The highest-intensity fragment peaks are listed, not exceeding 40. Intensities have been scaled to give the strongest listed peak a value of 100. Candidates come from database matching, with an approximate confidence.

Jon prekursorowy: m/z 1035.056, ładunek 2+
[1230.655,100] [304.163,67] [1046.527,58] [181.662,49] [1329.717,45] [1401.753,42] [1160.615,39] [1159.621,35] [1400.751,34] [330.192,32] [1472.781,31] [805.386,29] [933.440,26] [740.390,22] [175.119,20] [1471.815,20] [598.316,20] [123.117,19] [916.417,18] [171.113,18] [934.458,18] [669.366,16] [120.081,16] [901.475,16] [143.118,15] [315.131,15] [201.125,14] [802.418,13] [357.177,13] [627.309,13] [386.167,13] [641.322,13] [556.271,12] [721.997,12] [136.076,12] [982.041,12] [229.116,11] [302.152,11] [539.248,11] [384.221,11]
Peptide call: AVIDQAAAVAILQSWLDER (confidence 99%)
Mods: none | Elemental formula: C92H149N25O29 | Calculated mass: 2068.0953 Da | Share of listed intensity explained: 70% | Cleavages seen: 11 of 18 | Protein's organism: Mycobacterium tuberculosis
Assignments: 143.12: a2, 171.11: b2, 175.12: y1, 201.13: int ID-CO, 229.12: int ID, 304.16: y2, 315.13: int DQA, 357.18: int IDQ, 386.17: int DQAA, 598.32: b6, 669.37: b7, 740.39: b8, 805.39: y6, 916.42: y7-NH3, 933.44: y7, 1046.53: y8, 1159.62: y9, 1160.62: y9 iso1, 1230.66: y10, 1329.72: y11, 1400.75: y12, 1401.75: y12 iso1, 1471.82: y13

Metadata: The material is from Mycobacterium tuberculosis H37Rv. Protease used: trypsin. Which instrument? Orbitrap Eclipse.